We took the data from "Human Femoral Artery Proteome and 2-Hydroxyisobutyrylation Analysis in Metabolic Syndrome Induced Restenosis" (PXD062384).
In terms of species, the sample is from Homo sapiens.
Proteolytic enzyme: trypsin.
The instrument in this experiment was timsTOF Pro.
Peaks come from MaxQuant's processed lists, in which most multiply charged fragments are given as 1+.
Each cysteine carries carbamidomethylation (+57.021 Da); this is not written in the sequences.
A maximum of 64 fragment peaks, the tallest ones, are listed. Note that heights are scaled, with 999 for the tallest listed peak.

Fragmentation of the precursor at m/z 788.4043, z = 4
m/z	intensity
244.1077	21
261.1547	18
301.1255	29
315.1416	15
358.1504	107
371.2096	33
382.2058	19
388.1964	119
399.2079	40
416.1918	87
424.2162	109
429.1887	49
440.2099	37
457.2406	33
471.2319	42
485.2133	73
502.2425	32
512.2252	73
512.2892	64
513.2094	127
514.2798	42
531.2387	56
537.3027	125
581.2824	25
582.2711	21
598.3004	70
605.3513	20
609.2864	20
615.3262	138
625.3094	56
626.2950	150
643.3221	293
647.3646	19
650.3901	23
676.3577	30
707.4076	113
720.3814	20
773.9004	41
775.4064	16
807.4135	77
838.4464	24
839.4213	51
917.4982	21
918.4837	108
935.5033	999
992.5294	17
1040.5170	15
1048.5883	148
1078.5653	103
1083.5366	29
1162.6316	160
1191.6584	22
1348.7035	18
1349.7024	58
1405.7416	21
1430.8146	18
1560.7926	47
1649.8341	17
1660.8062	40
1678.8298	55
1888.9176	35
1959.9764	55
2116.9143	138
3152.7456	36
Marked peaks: 605.3513 [y(5)] | 720.3814 [y(6) +D] | 807.4135 [y(7) +S] | 1078.5653 [y(10) +SAL] | 1191.6584 [y(11) +L] | 773.9004 [b(15)++] | 839.4213 [b(16)++ +M] | 1888.9176 [b(18) +PN] | 1959.9764 [b(19) +A] | 707.4076 [b(7)-H2O] | 992.5294 [b(10)-NH3] | 1660.8062 [b(16)-NH3]
Call: (+26.02)-KVADALTNAVAHVDDMPNALSALSDLHAHK [very low, 25%]
Precursor neutral mass: 3149.588 Da